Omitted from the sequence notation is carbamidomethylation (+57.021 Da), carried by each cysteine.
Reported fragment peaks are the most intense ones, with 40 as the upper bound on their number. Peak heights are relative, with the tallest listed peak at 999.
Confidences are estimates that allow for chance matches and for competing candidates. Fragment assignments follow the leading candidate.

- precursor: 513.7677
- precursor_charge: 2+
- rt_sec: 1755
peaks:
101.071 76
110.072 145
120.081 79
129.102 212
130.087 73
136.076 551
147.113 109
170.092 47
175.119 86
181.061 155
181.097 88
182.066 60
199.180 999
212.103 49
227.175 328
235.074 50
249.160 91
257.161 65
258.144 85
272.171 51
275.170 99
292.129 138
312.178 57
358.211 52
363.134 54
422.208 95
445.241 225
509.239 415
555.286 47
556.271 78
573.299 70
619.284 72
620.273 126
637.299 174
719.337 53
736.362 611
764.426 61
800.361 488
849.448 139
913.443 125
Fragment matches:
199.180: a_2
736.362: y_6-CH4SO
136.076: imm(Y)
800.361: y_6
509.239: y_4
227.175: b_2
445.241: y_4-CH4SO
129.102: y_1-H2O
637.299: y_5
849.448: y_7-CH4SO
292.129: internal-YQ
620.273: y_5-NH3
913.443: y_7
147.113: y_1
275.170: y_2
422.208: y_3
258.144: y_2-NH3
101.071: imm(Q)
130.087: y_1-NH3
619.284: y_5-H2O
573.299: y_5-CH4SO
257.161: y_2-H2O
363.134: internal-QSM(ox)
358.211: y_3-CH4SO
235.074: internal-SM(ox)
Potential peptides:
* ILYQSM(ox)QK (confidence 0.99)
Modifications: oxidation on M6
Elemental formula: C45H75N11O14S
Calculated monoisotopic mass: 1025.5216 Da
Mass error: -0.7 ppm
Explained intensity: 83%
From protein: General transcription factor 3C polypeptide 4 (GTF3C4, Q9UKN8)
Species: Homo sapiens
Observed mass: 1025.521 Da
Residues the ladder does not order: none

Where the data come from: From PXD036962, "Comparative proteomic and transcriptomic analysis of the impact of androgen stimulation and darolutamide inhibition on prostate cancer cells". The sample was obtained from Homo sapiens. VCaP cells lysed in 5% SDS, trypsin digestion (S-trap), high-pH reverse phase fractionation into 6 fractions, 2 h nanoLC-MS/MS on Q Exactive Plus, label-free quantification with MaxQuant. The sample: strain: VCaP; material: prostate cancer cell line. The peptides result from digestion with trypsin. For these measurements the instrument was Q Exactive Plus and fragmentation was done by HCD.